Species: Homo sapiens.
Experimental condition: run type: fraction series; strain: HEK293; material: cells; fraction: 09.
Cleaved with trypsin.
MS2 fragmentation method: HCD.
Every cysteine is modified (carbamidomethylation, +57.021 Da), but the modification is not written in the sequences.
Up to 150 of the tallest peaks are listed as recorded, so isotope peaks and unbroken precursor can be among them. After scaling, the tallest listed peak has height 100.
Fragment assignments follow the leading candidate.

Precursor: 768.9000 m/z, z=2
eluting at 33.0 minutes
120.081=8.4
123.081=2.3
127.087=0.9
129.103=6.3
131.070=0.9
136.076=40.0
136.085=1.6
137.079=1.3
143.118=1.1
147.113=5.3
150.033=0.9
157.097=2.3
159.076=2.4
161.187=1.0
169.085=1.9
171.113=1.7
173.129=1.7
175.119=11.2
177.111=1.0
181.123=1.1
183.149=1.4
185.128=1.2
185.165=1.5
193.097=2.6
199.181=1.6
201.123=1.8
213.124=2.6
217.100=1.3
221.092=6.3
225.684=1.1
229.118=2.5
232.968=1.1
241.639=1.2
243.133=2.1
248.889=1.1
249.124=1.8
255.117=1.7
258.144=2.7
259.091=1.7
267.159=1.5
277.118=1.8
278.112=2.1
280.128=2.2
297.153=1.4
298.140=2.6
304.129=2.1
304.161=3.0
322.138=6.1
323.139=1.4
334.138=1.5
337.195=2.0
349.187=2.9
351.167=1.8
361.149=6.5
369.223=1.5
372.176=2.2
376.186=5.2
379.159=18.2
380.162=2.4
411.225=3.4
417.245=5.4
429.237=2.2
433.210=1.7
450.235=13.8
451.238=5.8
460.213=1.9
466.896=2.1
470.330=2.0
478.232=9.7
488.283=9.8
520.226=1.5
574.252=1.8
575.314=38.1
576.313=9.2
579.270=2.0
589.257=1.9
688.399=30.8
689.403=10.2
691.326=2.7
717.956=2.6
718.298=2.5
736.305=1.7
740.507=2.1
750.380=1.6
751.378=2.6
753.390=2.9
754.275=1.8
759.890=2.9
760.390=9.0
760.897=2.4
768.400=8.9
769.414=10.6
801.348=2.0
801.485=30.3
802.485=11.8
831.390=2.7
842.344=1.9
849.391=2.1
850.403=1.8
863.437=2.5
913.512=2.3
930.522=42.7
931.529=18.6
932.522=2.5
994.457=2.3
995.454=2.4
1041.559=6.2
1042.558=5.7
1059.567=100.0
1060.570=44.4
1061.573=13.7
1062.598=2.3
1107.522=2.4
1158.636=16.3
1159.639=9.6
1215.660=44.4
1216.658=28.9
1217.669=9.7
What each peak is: 175.12 is y1, 304.16 is y2, 417.25 is y3, 488.28 is y4, 575.31 is y5, 688.40 is y6, 801.49 is y7, 930.52 is y8, 1059.57 is y9, 1158.64 is y10, 1215.66 is y11, 159.08 is b2, 322.14 is b3, 379.16 is b4, 478.23 is b5, 736.31 is b7, 849.39 is b8, 913.51 is y8-NH3, 1041.56 is y9-H2O, 304.13 is b3-H2O, 361.15 is b4-H2O, 460.21 is b5-H2O, 589.26 is b6-H2O, 718.30 is b7-H2O, 831.39 is b8-H2O, 351.17 is a4, 450.24 is a5, 759.89 is precursor-H2O 2+, 760.39 is precursor-NH3 2+, 129.10 is internal-GV-CO, 157.10 is internal-GV, 173.13 is internal-IS-CO, 185.13 is internal-AL, 193.10 is internal-GY-CO, 201.12 is internal-IS, 221.09 is internal-GY, 229.12 is internal-VE, 243.13 is internal-EL, 259.09 is internal-EE, 278.11 is internal-GYG, 372.18 is internal-EEL, 136.08 is imm(Y), 137.08 is imm(Y) 13C, 323.14 is b3 13C, 380.16 is b4 13C, 451.24 is a5 13C, 576.31 is y5 13C, 689.40 is y6 13C, 760.90 is precursor-NH3 2+ 13C, 802.49 is y7 13C, 931.53 is y8 13C, 1042.56 is y9-H2O 13C, 1060.57 is y9 13C, 1061.57 is y9 13C2, 1159.64 is y10 13C, 1216.66 is y11 13C, 1217.67 is y11 13C2
First choice: TGYGVEELISALQ(+0.98)R
Est. probability: 99%
Next best: -
Modified residues: deamidation on Q13; Elemental formula: C67H109N17O24; Precursor mass error: +1.5 ppm; From protein: Nitric oxide-associated protein 1 (NOA1, Q8NC60); Species: Homo sapiens; Observed mass: 1535.785 Da; Order not fixed by the main ion series: T1-G2